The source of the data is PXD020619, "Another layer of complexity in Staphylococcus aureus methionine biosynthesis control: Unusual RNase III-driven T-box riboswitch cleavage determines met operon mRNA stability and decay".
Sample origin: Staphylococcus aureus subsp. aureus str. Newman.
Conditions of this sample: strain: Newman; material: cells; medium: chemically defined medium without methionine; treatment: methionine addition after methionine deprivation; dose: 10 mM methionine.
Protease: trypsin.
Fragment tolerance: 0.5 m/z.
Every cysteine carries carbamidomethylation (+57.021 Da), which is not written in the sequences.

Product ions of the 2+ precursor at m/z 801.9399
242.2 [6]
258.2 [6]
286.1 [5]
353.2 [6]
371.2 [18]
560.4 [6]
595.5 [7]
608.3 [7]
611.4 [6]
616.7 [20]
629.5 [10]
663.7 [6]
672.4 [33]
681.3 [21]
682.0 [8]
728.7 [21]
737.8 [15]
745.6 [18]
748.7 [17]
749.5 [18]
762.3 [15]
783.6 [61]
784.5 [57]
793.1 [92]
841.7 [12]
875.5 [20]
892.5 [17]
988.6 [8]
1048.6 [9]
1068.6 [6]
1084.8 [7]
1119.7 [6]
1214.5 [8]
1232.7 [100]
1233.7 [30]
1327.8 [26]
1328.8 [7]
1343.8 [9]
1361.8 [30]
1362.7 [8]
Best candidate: IKEPFIINEKDEK (high, 99%)
Modifications: none
Elemental formula: C73H119N17O23
Monoisotopic mass: 1601.8665 Da
Precursor mass error: -0.8 ppm
Matched intensity: 60%
Backbone bonds with an ion: 8 of 12
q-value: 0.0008
Organism: Staphylococcus aureus
Neutral mass: 1601.865 Da
Order not fixed by the main ion series: P4-F5, N8-E9, K10-D11, E12-K13
Fragment assignments: 1232.7 (y10); 793.1 (p-H2O²⁺); 672.4 (y11-H2O²⁺); 1361.8 (y11); 1233.7 (y10+i); 1327.8 (b11); 681.3 (y11²⁺); 875.5 (y7); 371.2 (b3); 745.6 (y12²⁺); 762.3 (y6); 841.7 (b7); 1343.8 (y11-H2O); 988.6 (y8); 1362.7 (y11+i); 1328.8 (b11+i); 1084.8 (b9); 353.2 (b3-H2O); 242.2 (b2); 258.2 (y2-H2O)